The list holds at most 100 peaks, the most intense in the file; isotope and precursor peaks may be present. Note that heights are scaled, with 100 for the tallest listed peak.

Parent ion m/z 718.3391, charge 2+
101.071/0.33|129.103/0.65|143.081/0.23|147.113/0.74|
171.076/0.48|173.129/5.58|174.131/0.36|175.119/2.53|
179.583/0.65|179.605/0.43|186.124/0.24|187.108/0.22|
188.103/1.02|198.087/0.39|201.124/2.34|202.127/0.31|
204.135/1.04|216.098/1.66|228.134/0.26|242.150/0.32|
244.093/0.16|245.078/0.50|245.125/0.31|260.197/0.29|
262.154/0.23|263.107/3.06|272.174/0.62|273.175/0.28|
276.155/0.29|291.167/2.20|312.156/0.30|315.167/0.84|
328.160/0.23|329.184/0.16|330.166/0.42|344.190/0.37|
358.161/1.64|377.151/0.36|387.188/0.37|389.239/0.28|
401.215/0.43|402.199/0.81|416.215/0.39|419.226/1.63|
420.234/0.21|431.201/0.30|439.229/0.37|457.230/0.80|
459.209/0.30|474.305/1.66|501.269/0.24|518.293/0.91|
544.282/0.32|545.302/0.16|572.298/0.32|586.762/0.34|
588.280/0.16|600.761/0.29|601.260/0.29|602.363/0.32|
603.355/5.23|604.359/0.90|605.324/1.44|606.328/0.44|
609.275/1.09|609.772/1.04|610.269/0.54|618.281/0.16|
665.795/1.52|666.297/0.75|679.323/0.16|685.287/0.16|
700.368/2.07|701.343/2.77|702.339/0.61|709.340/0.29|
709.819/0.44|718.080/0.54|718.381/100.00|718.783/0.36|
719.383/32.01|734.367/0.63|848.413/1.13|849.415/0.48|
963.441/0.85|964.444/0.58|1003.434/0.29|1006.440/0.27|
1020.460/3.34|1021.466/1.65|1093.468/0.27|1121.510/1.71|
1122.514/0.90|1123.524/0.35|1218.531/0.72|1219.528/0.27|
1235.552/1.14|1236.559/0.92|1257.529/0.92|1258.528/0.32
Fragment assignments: 101.071 = imm Q, 129.103 = y1-H2O+, 147.113 = y1+, 173.129 = a2+, 174.131 = a2+ isotope, 186.124 = y2-H2O+, 187.108 = y2-NH3+, 188.103 = internal NT-CO, 198.087 = internal NT-H2O, 201.124 = b2+, 202.127 = b2+ isotope, 204.135 = y2+, 216.098 = internal NT, 228.134 = internal LN, 244.093 = internal NE, 291.167 = y3+, 315.167 = b3+, 329.184 = internal LNT, 401.215 = y4-H2O+, 402.199 = y4-NH3+, 416.215 = b4+, 419.226 = y4+, 501.269 = y5-NH3+, 518.293 = y5+, 605.324 = y6+, 606.328 = y6+ isotope, 609.275 = y12-H2O++, 609.772 = y12-H2O++ isotope, 610.269 = y12-H2O++ 2nd isotope, 618.281 = y12++, 709.819 = precursor-NH3++, 734.367 = y7+, 848.413 = y8+, 849.415 = y8+ isotope, 963.441 = y9+, 964.444 = y9+ isotope, 1003.434 = y10-NH3+, 1020.460 = y10+, 1021.466 = y10+ isotope, 1121.510 = y11+, 1122.514 = y11+ isotope, 1123.524 = y11+ 2nd isotope, 1218.531 = y12-NH3+, 1219.528 = y12-NH3+ isotope, 1235.552 = y12+, 1236.559 = y12+ isotope
Peptide call: SLNTGDNESVQSGK, 0.99
Chemical formula: C56H94N18O26; Precursor mass error: +3.5 ppm; Intensity explained: 20%; Bond coverage: 12 of 13; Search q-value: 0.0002; Observed mass: 1434.664 Da; Order not shown by the fragments: S1-L2

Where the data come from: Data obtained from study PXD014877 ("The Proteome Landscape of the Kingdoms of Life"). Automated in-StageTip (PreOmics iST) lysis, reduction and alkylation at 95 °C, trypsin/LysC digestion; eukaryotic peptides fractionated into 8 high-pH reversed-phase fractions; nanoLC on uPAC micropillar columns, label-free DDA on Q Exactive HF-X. Sample details: organism: Gallus gallus; fraction: high-pH fraction 7. Peptides were generated by digestion with trypsin. Precursor fragmentation: HCD.